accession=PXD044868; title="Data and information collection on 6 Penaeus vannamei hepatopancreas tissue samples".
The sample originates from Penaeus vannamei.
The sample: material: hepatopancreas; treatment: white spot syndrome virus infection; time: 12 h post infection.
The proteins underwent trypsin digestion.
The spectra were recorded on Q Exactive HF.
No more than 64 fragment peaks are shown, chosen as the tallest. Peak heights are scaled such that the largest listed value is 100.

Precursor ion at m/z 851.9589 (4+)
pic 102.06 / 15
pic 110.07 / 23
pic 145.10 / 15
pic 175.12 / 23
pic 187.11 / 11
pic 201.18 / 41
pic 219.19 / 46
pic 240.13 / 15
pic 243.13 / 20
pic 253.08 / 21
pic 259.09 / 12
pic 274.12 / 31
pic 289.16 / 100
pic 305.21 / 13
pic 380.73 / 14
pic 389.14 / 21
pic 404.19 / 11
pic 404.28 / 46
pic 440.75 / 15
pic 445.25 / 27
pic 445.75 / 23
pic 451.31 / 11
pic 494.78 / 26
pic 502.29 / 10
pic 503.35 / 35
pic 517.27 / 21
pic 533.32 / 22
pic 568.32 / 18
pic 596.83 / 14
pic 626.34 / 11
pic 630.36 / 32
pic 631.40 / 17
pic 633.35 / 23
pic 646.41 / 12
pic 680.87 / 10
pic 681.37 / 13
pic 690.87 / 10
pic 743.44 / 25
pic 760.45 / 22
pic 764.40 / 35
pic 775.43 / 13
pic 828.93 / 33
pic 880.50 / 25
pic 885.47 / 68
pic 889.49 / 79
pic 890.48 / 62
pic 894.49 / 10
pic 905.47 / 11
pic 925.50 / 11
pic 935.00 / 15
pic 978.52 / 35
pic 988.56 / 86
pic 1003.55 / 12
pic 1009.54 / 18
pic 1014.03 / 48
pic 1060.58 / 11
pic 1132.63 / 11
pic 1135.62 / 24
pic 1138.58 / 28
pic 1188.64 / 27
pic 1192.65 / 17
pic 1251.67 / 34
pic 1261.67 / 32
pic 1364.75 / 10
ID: [iTRAQ8plex]-VVQEEVFGSVASVLEFDTEEEAVK[iTRAQ8plex]R
Match probability: 99%
PTMs: an iTRAQ 8-plex tag on the N-terminus and an iTRAQ 8-plex tag on K24
Molecular formula: C137[13C]14H242N36[15N]2O50
Monoisotopic mass: 3403.7972 Da
Precursor mass error: +2.7 ppm
Matched intensity: 41%
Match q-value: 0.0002
Identified fragments: {"988.56": "b(6)", "889.49": "b(5)", "885.47": "y(12)++", "1014.03": "y(15)++", "404.28": "b(1)", "978.52": "y(14)++", "764.40": "y(10)++", "503.35": "b(2)", "828.93": "y(11)++", "1261.67": "b(9)-H2O", "1135.62": "b(7)", "175.12": "y(1)", "633.35": "y(8)++", "760.45": "b(4)", "631.40": "b(3)", "1192.65": "b(8)", "102.06": "imm. E", "935.00": "y(13)++", "690.87": "y(9)++"}